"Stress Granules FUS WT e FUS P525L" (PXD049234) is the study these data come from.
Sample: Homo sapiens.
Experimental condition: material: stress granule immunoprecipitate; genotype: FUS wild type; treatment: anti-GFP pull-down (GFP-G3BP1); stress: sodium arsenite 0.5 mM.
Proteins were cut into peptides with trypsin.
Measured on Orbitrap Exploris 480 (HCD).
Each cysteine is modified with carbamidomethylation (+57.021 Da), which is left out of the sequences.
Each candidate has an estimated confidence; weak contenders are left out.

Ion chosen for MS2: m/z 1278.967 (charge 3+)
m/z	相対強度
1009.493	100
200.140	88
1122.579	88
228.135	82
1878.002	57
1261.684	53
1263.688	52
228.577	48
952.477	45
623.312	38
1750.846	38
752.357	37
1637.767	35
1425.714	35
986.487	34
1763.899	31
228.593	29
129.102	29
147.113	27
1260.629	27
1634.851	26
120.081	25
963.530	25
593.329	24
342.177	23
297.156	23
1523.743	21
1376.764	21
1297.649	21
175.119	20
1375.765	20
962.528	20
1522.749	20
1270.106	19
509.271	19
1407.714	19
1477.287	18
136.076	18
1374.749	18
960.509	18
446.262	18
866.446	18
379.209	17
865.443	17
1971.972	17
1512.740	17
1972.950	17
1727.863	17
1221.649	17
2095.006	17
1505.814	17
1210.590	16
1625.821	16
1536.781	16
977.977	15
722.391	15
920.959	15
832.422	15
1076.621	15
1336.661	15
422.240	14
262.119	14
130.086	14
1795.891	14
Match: NINFSLSEALHAQSLTNMILDDEGVLGSIENSFQK 99%
Elemental formula: C166H264N44O58S | Monoisotopic mass: 3833.8782 Da | Cleavages seen: 22 of 34 | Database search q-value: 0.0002 | Protein match: Centrosomal protein of 78 kDa (CEP78, Q5JTW2) | Residues: 496-530 | Measured neutral mass: 3833.879 Da | Order not fixed by the main ion series: N1-I2, F4-A12, T16-N17, E23-G24, F33-Q34
Marked peaks: 120.081 immonium F, 129.102 y(1)-H2O, 130.086 y(1)-NH3, 147.113 y(1), 200.140 a(2), 228.135 b(2), 262.119 int NF, 342.177 b(3), 422.240 y(3), 509.271 y(4), 623.312 y(5), 752.357 y(6), 865.443 y(7), 866.446 y(7) iso1, 920.959 b(17)²⁺, 952.477 y(8), 977.977 b(18)-NH3²⁺, 986.487 b(18)²⁺, 1009.493 y(9), 1122.579 y(10), 1221.649 y(11), 1260.629 y(23)-H2O²⁺, 1270.106 b(23)-H2O²⁺, 1297.649 b(12), 1407.714 y(13), 1425.714 b(13), 1512.740 b(14), 1522.749 y(14), 1523.743 y(14) iso1, 1625.821 b(15), 1637.767 y(15), 1750.846 y(16), 1795.891 y(33)-NH3²⁺, 1971.972 b(18)